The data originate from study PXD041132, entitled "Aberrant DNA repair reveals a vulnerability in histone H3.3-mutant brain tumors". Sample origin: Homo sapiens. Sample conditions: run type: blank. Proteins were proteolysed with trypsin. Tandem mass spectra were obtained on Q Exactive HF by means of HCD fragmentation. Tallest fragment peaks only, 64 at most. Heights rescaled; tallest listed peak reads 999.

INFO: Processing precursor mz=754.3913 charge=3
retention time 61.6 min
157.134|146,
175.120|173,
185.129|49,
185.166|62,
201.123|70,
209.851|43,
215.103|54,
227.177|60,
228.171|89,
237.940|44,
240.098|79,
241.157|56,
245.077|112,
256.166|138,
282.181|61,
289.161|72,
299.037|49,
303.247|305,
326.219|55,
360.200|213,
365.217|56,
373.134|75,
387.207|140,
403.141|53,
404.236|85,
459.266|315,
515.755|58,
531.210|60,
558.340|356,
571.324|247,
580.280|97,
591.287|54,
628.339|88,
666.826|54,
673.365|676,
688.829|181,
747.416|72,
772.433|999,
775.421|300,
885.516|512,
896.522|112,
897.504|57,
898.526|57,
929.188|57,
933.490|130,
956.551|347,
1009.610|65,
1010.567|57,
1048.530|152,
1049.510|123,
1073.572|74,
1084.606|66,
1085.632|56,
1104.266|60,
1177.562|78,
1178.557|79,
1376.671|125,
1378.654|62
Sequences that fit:
1) [+56.0262]-KAMK[+56.0262]GFGTDEQAIVDVVANR, probability 85%
2) something else, probability 15%
PTMs: propionylation on the N-terminus and propionylation on K4 | Elemental formula: C98H161N27O32S | Matched intensity: 73% | Taxon: Homo sapiens | Precursor neutral mass: 2260.152 Da
Peak annotations: 157.134 is a1, 175.120 is y1, 185.129 is b1, 215.103 is int(VD), 228.171 is a2, 245.077 is int(DE), 256.166 is b2, 289.161 is y2, 360.200 is y3, 373.134 is int(DEQ), 387.207 is b3, 459.266 is y4, 515.755 is b9-H2O++, 558.340 is y5, 571.324 is b4, 580.280 is b10-H2O++, 673.365 is y6, 688.829 is b12++, 772.433 is y7, 775.421 is b6, 885.516 is y8, 933.490 is b8, 956.551 is y9, 1048.530 is b9, 1084.606 is y10, 1177.562 is b10, 1178.557 is b10 13C, 1376.671 is b12